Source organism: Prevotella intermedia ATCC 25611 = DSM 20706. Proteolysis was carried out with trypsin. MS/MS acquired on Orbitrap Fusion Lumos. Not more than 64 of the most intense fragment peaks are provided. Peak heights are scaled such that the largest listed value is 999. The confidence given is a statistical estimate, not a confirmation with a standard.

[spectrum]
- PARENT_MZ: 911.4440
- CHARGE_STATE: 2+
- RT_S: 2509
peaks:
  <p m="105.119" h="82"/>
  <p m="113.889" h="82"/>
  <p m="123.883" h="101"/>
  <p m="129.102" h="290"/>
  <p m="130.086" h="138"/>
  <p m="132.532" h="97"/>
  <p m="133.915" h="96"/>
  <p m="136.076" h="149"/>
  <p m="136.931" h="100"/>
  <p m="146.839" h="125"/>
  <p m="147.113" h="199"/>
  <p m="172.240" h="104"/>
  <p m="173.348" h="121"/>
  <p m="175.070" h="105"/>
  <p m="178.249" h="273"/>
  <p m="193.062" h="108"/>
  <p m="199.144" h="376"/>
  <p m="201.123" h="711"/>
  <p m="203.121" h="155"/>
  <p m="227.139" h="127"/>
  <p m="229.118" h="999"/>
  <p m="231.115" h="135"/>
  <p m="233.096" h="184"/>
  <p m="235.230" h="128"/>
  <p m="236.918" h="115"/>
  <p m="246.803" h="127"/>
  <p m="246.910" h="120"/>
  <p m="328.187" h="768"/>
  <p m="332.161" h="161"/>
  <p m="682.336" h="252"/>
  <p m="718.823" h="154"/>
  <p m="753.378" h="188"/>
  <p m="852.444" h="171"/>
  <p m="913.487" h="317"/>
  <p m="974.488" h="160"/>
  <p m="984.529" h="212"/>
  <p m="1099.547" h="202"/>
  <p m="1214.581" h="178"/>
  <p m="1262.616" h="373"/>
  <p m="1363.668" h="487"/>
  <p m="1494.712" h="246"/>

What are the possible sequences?
1. DIVMTYDAASHTWIAK - secure

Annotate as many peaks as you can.
mz,ion
129.102,y1-H2O
130.086,y1-NH3
136.076,immonium Y
147.113,y1
201.123,a2
203.121,int(VM-CO)
229.118,b2
231.115,int(VM)
233.096,int(MT)
328.187,b3
332.161,int(VMT)
682.336,y12 2+
913.487,y8
984.529,y9
1099.547,y10
1262.616,y11
1363.668,y12
1494.712,y13

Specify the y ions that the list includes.
y1, y8, y9, y10, y11, y12 and y13.

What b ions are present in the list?
b2 and b3.

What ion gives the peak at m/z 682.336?
The ion observed at m/z 682.336 is y12 2+. It represents the last 12 residues (TYDAASHTWIAK), charge 2+.

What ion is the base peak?
m/z 229.118: b2, the first 2 residues (DI), charge 1+.